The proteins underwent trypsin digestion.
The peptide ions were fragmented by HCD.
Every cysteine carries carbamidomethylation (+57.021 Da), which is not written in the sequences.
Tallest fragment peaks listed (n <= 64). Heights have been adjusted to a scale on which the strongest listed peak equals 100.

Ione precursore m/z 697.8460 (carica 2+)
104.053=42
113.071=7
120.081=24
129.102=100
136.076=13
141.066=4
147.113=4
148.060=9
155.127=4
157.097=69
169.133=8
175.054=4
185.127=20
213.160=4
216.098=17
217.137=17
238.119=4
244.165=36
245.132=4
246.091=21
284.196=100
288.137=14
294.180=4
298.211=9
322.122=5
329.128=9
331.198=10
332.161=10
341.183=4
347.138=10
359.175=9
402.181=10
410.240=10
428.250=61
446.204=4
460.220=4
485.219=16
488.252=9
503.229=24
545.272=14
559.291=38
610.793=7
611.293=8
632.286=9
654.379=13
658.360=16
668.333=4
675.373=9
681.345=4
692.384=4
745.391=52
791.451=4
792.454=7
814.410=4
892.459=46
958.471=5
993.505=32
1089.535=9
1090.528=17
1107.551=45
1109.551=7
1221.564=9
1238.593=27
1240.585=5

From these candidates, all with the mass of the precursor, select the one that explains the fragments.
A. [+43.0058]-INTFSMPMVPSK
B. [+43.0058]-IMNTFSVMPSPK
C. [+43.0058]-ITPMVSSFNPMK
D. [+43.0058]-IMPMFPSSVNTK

B

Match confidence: confident, 99%
Fragment ions: a1 = 129.102; b1 = 157.097; y4 = 428.250; y7 = 745.391; y8 = 892.459; y10 = 1107.551; imm(M) = 104.053; y5 = 559.291; y2 = 244.165; y9 = 993.505; y11 = 1238.593; imm(F) = 120.081; b4 = 503.229; int. MN = 246.091; int. NT = 216.098; y10-NH3 = 1090.528; b4-H2O = 485.219; y6 = 658.360; y10-H2O 2+ = 545.272; b2 = 288.137; y3 = 331.198; y4-H2O = 410.240; int. MNT = 347.138; b3 = 402.181; y9-H2O 2+ = 488.252; y11-NH3 = 1221.564; b5-H2O = 632.286; y10-H2O = 1089.535; int. MNT-H2O = 329.128; y11-H2O 2+ M+1 = 611.293; y11-H2O 2+ = 610.793; y1 = 147.113